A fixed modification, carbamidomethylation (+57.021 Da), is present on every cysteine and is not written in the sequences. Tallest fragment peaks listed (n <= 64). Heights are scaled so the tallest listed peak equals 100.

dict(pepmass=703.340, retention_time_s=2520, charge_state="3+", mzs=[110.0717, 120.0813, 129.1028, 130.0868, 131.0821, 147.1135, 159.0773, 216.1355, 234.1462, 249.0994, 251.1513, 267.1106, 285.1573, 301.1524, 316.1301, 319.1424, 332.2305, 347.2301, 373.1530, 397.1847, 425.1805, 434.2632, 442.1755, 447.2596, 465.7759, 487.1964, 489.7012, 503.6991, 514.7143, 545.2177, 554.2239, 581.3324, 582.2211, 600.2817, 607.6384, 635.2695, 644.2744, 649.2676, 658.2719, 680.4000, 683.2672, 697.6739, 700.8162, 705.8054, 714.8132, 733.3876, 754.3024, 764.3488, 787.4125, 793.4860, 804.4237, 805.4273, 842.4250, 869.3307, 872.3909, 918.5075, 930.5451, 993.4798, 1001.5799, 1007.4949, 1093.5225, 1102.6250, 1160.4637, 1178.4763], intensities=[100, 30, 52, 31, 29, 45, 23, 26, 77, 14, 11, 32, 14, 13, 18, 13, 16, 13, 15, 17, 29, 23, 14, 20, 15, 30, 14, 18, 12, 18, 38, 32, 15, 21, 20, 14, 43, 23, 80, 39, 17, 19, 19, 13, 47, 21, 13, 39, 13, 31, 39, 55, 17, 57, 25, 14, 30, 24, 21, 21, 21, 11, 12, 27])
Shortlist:
1) SAEHEEADHTAHLVFSLSK: 0.99
Mods: none
Molecular formula: C91H138N26O32
Theoretical neutral mass: 2106.9970 Da
Bond coverage: 17 of 18
Organism: Zalophus californianus
Order not shown by the fragments: S1-A2
Fragment assignments: 147.1135 y1 | 234.1462 y2 | 347.2301 y3 | 434.2632 y4 | 581.3324 y5 | 680.4000 y6 | 793.4860 y7 | 930.5451 y8 | 465.7759 y8 2+ | 1001.5799 y9 | 1102.6250 y10 | 842.4250 y15 2+ | 607.6384 y16 3+ | 159.0773 b2 | 425.1805 b4 | 554.2239 b5 | 683.2672 b6 | 754.3024 b7 | 869.3307 b8 | 503.6991 b9 2+ | 1178.4763 b11 | 658.2719 b12 2+ | 714.8132 b13 2+ | 764.3488 b14 2+ | 129.1028 y1-H2O | 130.0868 y1-NH3 | 216.1355 y2-H2O | 545.2177 b10-H2O 2+ | 1160.4637 b11-H2O | 649.2676 b12-H2O 2+ | 705.8054 b13-H2O 2+ | 872.3909 b16-H2O 2+ | 131.0821 a2 | 397.1847 a4 | 697.6739 precursor-NH3 3+ | 249.0994 internal EH-H2O | 251.1513 internal HL | 267.1106 internal EH | 447.2596 internal LVFS | 110.0717 imm(H) | 120.0813 imm(F)

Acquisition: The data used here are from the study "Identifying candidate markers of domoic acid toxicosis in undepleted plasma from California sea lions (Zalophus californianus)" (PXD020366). Organism: Zalophus californianus. Sample conditions: material: plasma, undepleted. The peptides result from digestion with trypsin. Acquired on Orbitrap Fusion Lumos.